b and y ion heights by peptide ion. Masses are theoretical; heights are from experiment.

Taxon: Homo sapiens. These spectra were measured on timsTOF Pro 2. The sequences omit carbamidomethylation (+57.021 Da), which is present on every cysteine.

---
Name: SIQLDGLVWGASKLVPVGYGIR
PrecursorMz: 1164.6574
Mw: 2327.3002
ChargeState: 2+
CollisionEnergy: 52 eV
mzs: [329.1819,442.2660,565.3093,614.3144,727.3985,761.4305,826.4669,860.4988,1012.5462,1140.6047,1188.7100,1259.7471,1316.7686,1468.8158,1502.8478,1567.8843,1601.9163]
intensities: [46,100,25,42,36,51,46,36,13,12,52,42,40,15,12,12,14]
ion: ["b3","b4","y5","b6","b7","y7","b8","y8","b9","b11","y11","y12","y13","b14","y14","b15","y15"]

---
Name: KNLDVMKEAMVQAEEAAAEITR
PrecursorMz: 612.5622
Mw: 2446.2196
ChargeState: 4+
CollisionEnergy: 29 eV
mzs: [389.2507,471.2562,515.2735,518.2933,570.3246,580.7938,589.3304,630.3279,660.3675,694.3572,701.3651,729.8758,731.4046,794.3971,809.8907,858.9184,860.4472,894.4370,989.4898,1060.5270]
intensities: [67,38,98,91,89,100,76,62,18,76,18,93,60,56,36,45,38,22,22,45]
ion: ["y3","b4","b9^2+","y4","b5","b10^2+","y5","b11^2+","y6","b12^2+","b6","b13^2+","y7","b14^2+","y15^2+","b15^2+","y8","b16^2+","y9","y10"]

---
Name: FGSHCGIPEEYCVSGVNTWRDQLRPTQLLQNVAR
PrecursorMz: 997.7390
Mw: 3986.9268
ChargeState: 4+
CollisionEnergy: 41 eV
mzs: [589.2188,759.3243,768.9521,812.3320,904.5161,997.9222,1114.4623,1139.6531,1226.5259]
intensities: [42,37,89,100,89,44,18,18,47]
ion: ["b5","b7","y13^2+","b14^2+","y15^2+","b18^2+","b10","y10","b21^2+"]

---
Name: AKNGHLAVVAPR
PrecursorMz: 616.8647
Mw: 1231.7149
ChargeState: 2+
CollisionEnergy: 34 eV
mzs: [343.2088,442.2773,508.2627,541.3456,612.3828,621.3467,725.4669,862.5258,919.5472,961.5578,1033.5901]
intensities: [44,50,48,100,92,76,42,22,64,92,86]
ion: ["y3","y4","b5","y5","y6","b6","y7","y8","y9","b10","y10"]

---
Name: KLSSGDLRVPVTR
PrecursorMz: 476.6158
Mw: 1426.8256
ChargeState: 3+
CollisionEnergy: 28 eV
mzs: [242.1863,276.1666,364.2323,416.2504,420.7743,472.2878,473.2718,478.2878,478.7798,506.7986,550.3146,571.3562,588.2988,593.8306,650.3726]
intensities: [6,12,20,16,99,17,9,20,23,11,22,35,24,100,82]
ion: ["b2","y2","y6^2+","b4","y7^2+","y4","b5","y8^2+","b9^2+","y9^2+","y10^2+","y5","b6","y11^2+","y12^2+"]

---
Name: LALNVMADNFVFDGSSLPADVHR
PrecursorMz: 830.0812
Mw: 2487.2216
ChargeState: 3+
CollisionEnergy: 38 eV
mzs: [185.1284,312.1779,347.6852,411.2463,412.2554,447.7432,511.3239,519.7700,526.2732,577.2834,597.3104,642.3643,650.8177,694.3631,713.4014,807.4471,828.4284,830.9075,888.4210,894.4792,923.9396,942.4713,981.5112,989.4598,1038.5327,1038.9940,1089.5398,1096.0155,1153.5596,1188.6082,1300.6281,1399.6964,1660.8077]
intensities: [50,33,47,15,60,17,72,21,25,76,18,32,64,100,16,37,30,46,20,7,23,30,8,30,33,31,19,33,32,8,28,31,7]
ion: ["b2","y2","y6^2+","y3","b4","y8^2+","b5","y10^2+","y4","y11^2+","y5","b6","y12^2+","y6","b7","y7","b8","y15^2+","y16^2+","y8","y17^2+","b9","y9","y18^2+","y10","y19^2+","b10","y20^2+","y11","b11","y12","y13","y15"]

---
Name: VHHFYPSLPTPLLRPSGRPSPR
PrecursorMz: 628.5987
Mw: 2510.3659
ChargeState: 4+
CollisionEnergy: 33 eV
mzs: [237.1346,374.1935,434.7086,456.2565,539.7771,561.8282,666.8966,684.3253,717.4204,765.9468,822.4888,868.4100,914.5312,996.0629]
intensities: [11,27,55,11,76,30,49,42,42,100,38,18,28,68]
ion: ["b2","b3","b7^2+","y4","b9^2+","y10^2+","y12^2+","b5","y13^2+","y14^2+","y15^2+","b7","y17^2+","y18^2+"]

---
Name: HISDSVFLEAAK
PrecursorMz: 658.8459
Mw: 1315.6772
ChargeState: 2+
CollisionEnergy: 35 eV
mzs: [251.1503,289.1870,338.1823,418.2296,453.2092,531.3137,540.2413,639.3097,678.3821,786.3781,864.4825,899.4622,979.5095,1028.5048,1066.5415,1099.5419,1179.6256]
intensities: [38,19,33,22,26,14,49,35,38,8,30,15,7,26,100,15,13]
ion: ["b2","y3","b3","y4","b4","y5","b5","b6","y6","b7","y8","b8","y9","b9","y10","b10","y11"]

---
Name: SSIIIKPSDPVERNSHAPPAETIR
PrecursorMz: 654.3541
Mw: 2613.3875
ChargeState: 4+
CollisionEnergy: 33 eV
mzs: [288.1554,343.6952,392.2216,401.2395,518.2933,589.3304,686.3832,783.4359,812.4387,837.4395,880.9681,938.4690,941.5302,986.9954]
intensities: [37,72,100,40,15,16,88,75,16,49,79,16,55,75]
ion: ["b3","y6^2+","y7^2+","b4","y4","y5","y6","y7","b15^2+","y15^2+","b16^2+","y17^2+","b9","y18^2+"]

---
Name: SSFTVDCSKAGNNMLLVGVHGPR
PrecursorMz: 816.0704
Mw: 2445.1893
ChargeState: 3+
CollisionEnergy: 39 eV
mzs: [272.1717,283.1639,311.6746,322.1397,329.1932,361.2088,417.7509,423.1874,466.2521,539.8131,565.3205,622.3420,637.2828,684.7961,717.8854,721.4104,750.3163,781.9329,834.4944,905.4642,947.5785,962.9777,1012.5118,1059.5090,1063.0356,1083.4775,1140.4990,1192.6619,1254.5419,1363.7263,1368.5848,1434.7634,1562.8584]
intensities: [52,39,60,21,25,64,52,64,40,55,29,52,28,49,75,74,52,25,77,100,43,45,26,21,49,47,13,11,12,24,25,10,11]
ion: ["y2","y5^2+","y6^2+","b3","y3","y7^2+","y8^2+","b4","y4","y10^2+","y5","y6","b6","b13^2+","y14^2+","y7","b14^2+","y15^2+","y8","y17^2+","y9","y18^2+","y19^2+","b20^2+","y20^2+","b10","b11","y11","b12","y13","b13","y14","y15"]

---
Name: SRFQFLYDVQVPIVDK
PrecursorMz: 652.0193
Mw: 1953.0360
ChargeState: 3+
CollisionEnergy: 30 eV
mzs: [262.1397,333.6715,335.7103,361.2082,471.7452,519.2674,529.2587,571.3450,578.7929,588.3190,666.3358,670.4134,779.4199,798.4720,897.5404,942.4832,1012.5673,1057.5101,1156.5786,1175.6306,1284.6372]
intensities: [33,50,48,20,32,72,25,100,22,54,68,56,80,45,12,21,49,56,58,11,11]
ion: ["y2","b5^2+","y6^2+","y3","b7^2+","b4","b8^2+","y5","b9^2+","y10^2+","b5","y6","b6","y7","y8","b7","y9","b8","b9","y10","b10"]

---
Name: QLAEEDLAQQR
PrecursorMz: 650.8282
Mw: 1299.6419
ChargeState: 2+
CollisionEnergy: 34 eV
mzs: [303.1775,313.1870,431.2361,442.2296,502.2732,615.3573,730.3842,859.4268,988.4694,1059.5065]
intensities: [50,37,15,54,64,100,83,54,14,82]
ion: ["y2","b3","y3","b4","y4","y5","y6","y7","y8","y9"]